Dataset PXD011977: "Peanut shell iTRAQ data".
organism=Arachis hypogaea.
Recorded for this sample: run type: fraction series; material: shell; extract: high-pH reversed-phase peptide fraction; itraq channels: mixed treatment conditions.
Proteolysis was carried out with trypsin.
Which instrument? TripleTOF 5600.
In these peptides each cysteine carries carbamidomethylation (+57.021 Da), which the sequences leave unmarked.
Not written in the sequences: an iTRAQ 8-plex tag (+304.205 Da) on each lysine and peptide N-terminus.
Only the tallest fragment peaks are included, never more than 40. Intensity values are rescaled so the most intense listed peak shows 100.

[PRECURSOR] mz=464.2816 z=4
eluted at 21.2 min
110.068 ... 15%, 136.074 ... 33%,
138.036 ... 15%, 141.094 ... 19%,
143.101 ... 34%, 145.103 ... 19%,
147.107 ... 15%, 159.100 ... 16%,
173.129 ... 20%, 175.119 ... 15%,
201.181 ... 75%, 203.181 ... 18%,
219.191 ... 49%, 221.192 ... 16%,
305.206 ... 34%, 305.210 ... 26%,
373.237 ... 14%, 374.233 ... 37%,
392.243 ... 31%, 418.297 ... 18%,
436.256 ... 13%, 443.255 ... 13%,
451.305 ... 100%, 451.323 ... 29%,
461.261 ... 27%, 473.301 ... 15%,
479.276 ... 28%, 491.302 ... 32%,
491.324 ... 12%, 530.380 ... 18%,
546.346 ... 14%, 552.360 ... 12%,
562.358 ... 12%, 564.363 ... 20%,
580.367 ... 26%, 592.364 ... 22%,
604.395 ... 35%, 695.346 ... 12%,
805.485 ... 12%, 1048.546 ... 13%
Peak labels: 451.32: y1 +K; 580.37: y2 +E; 392.24: b1 +S; 479.28: b2 +S; 592.36: b3 +L; 805.49: b5 +VN; 1048.55: b8 +ADG; 562.36: y2-H2O; 461.26: b2-H2O; 564.36: a3
Possible sequences:
1. SSLVNADGIIEK	99%
Mods: only the fixed ones | Formula: C67[13C]14H140N20[15N]2O26 | Calculated mass: 1853.0720 Da | Matched intensity: 22% | Bonds covered: 7 of 11 | Source protein: Lipoxygenase (Ahy_A09g046047, A0A445BNU6) | Protein positions: 560-571 | Neutral mass: 1853.097 Da | Residues the ladder does not order: V4-N5, A6-G8